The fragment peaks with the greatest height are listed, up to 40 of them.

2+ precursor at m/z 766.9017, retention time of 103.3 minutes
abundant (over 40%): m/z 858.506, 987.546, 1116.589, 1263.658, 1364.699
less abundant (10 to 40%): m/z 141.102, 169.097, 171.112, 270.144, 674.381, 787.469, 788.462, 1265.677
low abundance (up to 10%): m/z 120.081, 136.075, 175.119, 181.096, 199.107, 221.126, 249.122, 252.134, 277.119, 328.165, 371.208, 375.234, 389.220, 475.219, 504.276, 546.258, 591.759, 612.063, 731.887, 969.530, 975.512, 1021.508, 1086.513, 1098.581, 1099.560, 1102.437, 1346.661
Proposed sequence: APTFEEALK[Acetyl]ESLR, 90%
PTMs: acetylation on K9; Chemical formula: C68H109N17O23; Mass error: +0.4 ppm; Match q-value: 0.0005; Protein match: Amidophosphoribosyltransferase (purF, P65831); Position in protein: 150-162; Protein's organism: Staphylococcus aureus
Matched peaks: {"immonium F": 120.081, "a2": 141.102, "b2": 169.097, "internal-PT-28": 171.112, "y1": 175.119, "internal-PT-18": 181.096, "internal-PT": 199.107, "internal-TF-28": 221.126, "internal-TF": 249.122, "b3-18": 252.134, "b3": 270.144, "internal-FE": 277.119, "y3": 375.234, "internal-PTFE": 475.219, "y4": 504.276, "b5": 546.258, "y5": 674.381, "y6": 787.469, "y7": 858.506, "y8-18": 969.530, "y8": 987.546, "y9-18": 1098.581, "y9-17": 1099.560, "y9": 1116.589, "y10": 1263.658, "y11": 1364.699}

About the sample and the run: organism=Staphylococcus aureus. The digestion used trypsin. Measured on Orbitrap Fusion Lumos.